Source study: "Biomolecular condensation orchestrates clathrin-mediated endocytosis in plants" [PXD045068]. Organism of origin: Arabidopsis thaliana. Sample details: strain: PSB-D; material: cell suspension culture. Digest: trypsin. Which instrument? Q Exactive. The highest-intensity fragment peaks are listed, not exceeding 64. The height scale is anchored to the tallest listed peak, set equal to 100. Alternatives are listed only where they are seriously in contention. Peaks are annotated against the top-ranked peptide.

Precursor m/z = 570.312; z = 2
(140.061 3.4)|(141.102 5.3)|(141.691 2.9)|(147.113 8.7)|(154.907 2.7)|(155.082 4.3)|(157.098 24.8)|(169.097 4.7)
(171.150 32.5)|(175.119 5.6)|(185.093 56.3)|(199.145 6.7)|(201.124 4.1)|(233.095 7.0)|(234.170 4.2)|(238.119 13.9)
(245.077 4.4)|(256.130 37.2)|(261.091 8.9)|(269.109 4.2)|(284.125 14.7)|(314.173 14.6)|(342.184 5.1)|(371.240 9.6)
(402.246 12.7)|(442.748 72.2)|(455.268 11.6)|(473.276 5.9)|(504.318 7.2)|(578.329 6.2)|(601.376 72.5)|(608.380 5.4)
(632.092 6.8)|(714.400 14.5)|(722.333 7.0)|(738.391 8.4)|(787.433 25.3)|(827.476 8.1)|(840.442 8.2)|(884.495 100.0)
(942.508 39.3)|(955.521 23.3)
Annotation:
141.102: int. PA-CO
147.113: y1
155.082: int. PG
157.098: a2
169.097: int. PA
185.093: b2
238.119: b3-H2O
256.130: b3
284.125: int. PGE
442.748: y8^2
455.268: int. PPFI
504.318: y4
601.376: y5
787.433: y7
884.495: y8
955.521: y9
Best candidate: SPAPGEPPFIK
P(correct): 0.90
Modified residues: none
Calculated mass: 1138.6023 Da
Share of listed intensity explained: 67%
Backbone bonds with an ion: 6 of 10
Measured neutral mass: 1138.609 Da